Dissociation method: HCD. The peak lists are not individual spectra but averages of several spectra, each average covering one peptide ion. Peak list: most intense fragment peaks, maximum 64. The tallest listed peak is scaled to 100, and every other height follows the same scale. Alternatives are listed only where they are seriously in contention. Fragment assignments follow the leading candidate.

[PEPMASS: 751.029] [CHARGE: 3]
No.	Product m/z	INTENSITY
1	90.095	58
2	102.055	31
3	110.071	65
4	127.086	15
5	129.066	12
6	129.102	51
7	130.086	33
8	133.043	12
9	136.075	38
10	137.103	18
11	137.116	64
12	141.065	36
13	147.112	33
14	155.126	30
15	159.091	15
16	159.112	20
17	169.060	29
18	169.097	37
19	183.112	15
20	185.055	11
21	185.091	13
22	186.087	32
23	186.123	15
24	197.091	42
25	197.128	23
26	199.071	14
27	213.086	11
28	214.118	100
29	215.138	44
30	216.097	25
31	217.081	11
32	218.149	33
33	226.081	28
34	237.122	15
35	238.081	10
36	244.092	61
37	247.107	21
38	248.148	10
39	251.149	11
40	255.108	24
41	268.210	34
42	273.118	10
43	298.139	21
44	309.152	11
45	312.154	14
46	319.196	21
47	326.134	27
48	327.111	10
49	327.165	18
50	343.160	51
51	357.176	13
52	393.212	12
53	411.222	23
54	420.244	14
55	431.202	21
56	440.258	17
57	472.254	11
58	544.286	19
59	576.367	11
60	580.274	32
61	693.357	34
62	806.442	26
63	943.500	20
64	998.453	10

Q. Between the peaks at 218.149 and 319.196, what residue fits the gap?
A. The match is threonine (T): gap 101.047, residue mass 101.048.

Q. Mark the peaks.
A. {"y1": 147.112, "y2": 218.149, "y3": 319.196, "y4": 420.244, "y5": 580.274, "y6": 693.357, "y7": 806.442, "y8": 943.500, "y8^2": 472.254, "b2": 214.118, "b3": 343.160, "y1-18": 129.102, "y1-17": 130.086, "b2-17": 197.091, "b3-17": 326.134, "a2": 186.123, "internal NEI": 357.176, "imm E": 102.055, "imm H": 110.071, "imm C(cam)": 133.043, "imm Y": 136.075}

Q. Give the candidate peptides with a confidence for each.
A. VNEIETYM[Carbamidomethyl]DGVHLIC[Carbamidomethyl]TTAK, probability 85%; else VNEIETYMD[Carbamidomethyl]GVHLIC[Carbamidomethyl]TTAK, probability 5%; else VNEIE[Carbamidomethyl]TYMDGVHLIC[Carbamidomethyl]TTAK, probability 5%

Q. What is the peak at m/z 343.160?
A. The peak at m/z 343.160 is assigned to b3, which represents the first 3 residues (VNE), charge 1+.